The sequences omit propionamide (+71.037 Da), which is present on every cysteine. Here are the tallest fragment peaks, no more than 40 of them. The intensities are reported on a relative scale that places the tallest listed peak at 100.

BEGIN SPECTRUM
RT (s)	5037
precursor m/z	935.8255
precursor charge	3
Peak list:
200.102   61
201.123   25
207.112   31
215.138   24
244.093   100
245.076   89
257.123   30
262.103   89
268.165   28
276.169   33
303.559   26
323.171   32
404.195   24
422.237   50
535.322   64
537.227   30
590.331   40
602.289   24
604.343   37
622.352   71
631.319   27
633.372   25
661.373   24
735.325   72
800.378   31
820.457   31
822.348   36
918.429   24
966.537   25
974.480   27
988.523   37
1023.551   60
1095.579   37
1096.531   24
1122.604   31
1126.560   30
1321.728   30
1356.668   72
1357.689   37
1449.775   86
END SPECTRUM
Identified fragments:
200.102,internal AQ
201.123,internal LS
244.093,y2-H2O
245.076,y2-NH3
257.123,internal GAQ
262.103,y2
276.169,internal FK
323.171,internal QPP
422.237,internal PPQV
535.322,internal PPQVL
537.227,y5
590.331,b11(2+)
602.289,internal PTFGAQ
622.352,internal PPQVLS
661.373,b13(2+)
735.325,y7
822.348,y8
918.429,y9-NH3
966.537,b8
1023.551,b9
1321.728,b13
1356.668,y13
1449.775,b14
Best hit: SVFKPFIFGVGAAQPPQVLSPTFGAQD - good, 90%
Elemental formula: C133H197N31O36
Calculated monoisotopic mass: 2804.4538 Da
Precursor error: +0.3 ppm
Bond coverage: 9 of 26
Source protein: Secernin-2 (SCRN2, F1N3R0)
Protein's organism: Bos taurus
Precursor neutral mass: 2804.455 Da
Order taken from the database: S1-F8, V10-G11, P15-L19, P21-T22, F23-A25, Q26-D27

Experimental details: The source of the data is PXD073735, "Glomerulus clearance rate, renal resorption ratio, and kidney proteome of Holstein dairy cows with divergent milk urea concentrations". Sampled organism(s): Bos taurus. Sample conditions: strain: German Holstein; material: kidney cortex and medulla; medium: total mixed ration, 15% crude protein. Protease used: trypsin. Which instrument? Q Exactive HF.